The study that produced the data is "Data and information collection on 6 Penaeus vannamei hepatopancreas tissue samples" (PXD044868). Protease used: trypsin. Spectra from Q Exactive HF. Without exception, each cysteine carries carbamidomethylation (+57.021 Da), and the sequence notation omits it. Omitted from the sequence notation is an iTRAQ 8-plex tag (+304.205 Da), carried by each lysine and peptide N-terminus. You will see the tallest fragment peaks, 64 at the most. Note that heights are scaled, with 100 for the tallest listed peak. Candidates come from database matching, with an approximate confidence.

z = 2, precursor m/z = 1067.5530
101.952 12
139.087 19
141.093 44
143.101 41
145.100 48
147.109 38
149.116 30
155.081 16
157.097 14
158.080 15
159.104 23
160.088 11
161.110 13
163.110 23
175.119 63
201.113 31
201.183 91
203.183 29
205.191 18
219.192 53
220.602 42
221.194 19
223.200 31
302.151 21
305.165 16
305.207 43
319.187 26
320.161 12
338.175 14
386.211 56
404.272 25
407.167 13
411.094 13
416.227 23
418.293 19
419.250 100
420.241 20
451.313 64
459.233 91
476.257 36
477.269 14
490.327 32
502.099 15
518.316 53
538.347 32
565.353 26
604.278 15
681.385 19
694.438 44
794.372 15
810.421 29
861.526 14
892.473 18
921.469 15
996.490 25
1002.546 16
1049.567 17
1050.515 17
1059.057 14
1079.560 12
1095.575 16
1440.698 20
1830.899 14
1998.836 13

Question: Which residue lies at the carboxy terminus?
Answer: K, that is, lysine.

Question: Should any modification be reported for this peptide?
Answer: No reportable modification.

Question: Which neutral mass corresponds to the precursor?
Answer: 2133.091 Da [(m/z − 1.00728) × 2].

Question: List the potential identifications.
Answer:
1) NVYEGEVTEDGVSK	almost certain

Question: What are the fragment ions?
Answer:
* 419.250 = b1
* 451.313 = y1
* 490.327 = a2
* 518.316 = b2
* 538.347 = y2
* 681.385 = b3
* 694.438 = y4
* 810.421 = b4
* 921.469 = y6-NH3
* 996.490 = b6
* 1059.057 = prec-NH3^2+
* 1095.575 = b7
* 1440.698 = b10

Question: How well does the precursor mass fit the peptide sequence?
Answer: m/z calculated: 1067.5598. Resulting error: -6.4 ppm.

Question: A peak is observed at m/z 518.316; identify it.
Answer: m/z: 518.316 | Ion: b2 | Description: the first 2 residues (NV), charge 1+

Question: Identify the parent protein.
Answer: Protein disulfide-isomerase (C7M84_022855, A0A423U5I3), residues 245 to 258; the same sequence is also encoded elsewhere (other genes: 2).